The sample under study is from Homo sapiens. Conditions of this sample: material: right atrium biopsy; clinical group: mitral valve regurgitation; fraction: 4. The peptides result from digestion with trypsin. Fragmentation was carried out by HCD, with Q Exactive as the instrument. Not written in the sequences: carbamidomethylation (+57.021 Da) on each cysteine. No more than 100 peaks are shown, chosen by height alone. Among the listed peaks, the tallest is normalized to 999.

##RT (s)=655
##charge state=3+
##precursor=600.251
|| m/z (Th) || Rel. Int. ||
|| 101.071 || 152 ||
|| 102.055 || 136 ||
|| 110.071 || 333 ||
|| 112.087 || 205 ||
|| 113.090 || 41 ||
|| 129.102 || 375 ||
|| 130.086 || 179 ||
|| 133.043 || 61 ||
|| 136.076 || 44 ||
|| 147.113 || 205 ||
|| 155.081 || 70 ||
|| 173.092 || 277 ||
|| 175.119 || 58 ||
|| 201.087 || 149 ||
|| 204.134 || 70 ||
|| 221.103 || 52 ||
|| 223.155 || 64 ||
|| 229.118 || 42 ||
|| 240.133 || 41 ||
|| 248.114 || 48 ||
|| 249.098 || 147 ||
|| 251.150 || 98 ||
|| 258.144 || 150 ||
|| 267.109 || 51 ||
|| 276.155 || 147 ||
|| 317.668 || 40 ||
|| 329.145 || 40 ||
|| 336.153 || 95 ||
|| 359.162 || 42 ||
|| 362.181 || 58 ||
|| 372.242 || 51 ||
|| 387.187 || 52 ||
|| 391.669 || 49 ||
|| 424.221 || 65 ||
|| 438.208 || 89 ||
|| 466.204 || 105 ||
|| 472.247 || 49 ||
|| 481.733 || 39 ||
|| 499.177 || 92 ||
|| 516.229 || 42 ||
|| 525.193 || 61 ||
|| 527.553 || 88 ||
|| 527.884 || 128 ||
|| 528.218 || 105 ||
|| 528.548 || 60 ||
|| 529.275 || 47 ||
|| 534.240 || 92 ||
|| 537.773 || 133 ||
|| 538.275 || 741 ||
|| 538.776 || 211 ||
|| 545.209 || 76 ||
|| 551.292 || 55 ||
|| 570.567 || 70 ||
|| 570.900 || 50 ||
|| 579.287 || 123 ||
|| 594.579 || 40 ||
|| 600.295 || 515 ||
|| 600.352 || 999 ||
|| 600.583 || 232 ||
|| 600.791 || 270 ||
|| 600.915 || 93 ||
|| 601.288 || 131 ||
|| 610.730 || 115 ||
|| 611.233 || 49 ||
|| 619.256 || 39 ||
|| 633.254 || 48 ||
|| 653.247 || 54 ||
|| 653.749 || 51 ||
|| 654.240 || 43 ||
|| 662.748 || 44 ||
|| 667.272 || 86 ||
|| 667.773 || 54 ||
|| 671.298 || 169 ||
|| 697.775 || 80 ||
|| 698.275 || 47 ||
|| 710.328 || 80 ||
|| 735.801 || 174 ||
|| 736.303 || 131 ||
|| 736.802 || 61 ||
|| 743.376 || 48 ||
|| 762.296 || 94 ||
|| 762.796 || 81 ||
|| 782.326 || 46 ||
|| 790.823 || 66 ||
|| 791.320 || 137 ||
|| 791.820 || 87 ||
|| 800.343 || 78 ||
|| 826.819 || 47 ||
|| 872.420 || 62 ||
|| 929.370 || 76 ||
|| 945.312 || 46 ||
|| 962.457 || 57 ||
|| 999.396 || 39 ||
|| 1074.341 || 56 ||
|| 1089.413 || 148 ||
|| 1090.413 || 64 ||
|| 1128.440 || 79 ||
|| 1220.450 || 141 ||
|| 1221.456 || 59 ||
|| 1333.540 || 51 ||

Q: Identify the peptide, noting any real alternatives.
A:
1. AEQHLMCEEHEEEK, 99%

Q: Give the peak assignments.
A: 129.10 (y1-H2O) | 110.07 (imm. H) | 173.09 (a2) | 147.11 (y1) | 130.09 (y1-NH3) | 735.80 (y11(2+)) | 671.30 (y5) | 101.07 (imm. Q) | 258.14 (y2-H2O) | 201.09 (b2) | 1089.41 (y8) | 249.10 (int. EH-H2O) | 276.16 (y2) | 1220.45 (y9) | 791.32 (y12-NH3(2+)) | 102.06 (imm. E) | 736.30 (y11(2+) isotope) | 579.29 (b5) | 610.73 (y9(2+)) | 466.20 (b4) | 251.15 (int. HL) | 336.15 (y5(2+)) | 762.30 (b12(2+)) | 534.24 (y4) | 438.21 (a4) | 791.82 (y12-NH3(2+) isotope) | 667.27 (y10(2+)) | 762.80 (b12(2+) isotope) | 697.78 (b11(2+)) | 710.33 (b6) | 1128.44 (b9) | 800.34 (y6) | 545.21 (y8(2+)) | 790.82 (y12-H2O(2+)) | 1090.41 (y8 isotope) | 223.16 (int. HL-CO) | 736.80 (y11(2+) 2nd isotope) | 525.19 (int. EEHE) | 133.04 (imm. C(cam)) | 1221.46 (y9 isotope) | 551.29 (a5) | 667.77 (y10(2+) isotope) | 387.19 (y3-H2O) | 1333.54 (y10) | 267.11 (int. EH) | 611.23 (y9(2+) isotope) | 391.67 (y6-H2O(2+)) | 633.25 (b10(2+)) | 826.82 (b13(2+)) | 698.28 (b11(2+) isotope) | 782.33 (y6-H2O) | 516.23 (y4-H2O) | 329.15 (b3) | 594.58 (precursor-NH3(3+)) | 999.40 (b8)

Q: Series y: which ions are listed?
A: y1, y2, y4, y5, y6, y8, y9, y10 and y11.

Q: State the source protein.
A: Tripartite motif-containing protein 54 (TRIM54, Q9BYV2), residues 120 to 133.

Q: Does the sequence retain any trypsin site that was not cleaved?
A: None were missed.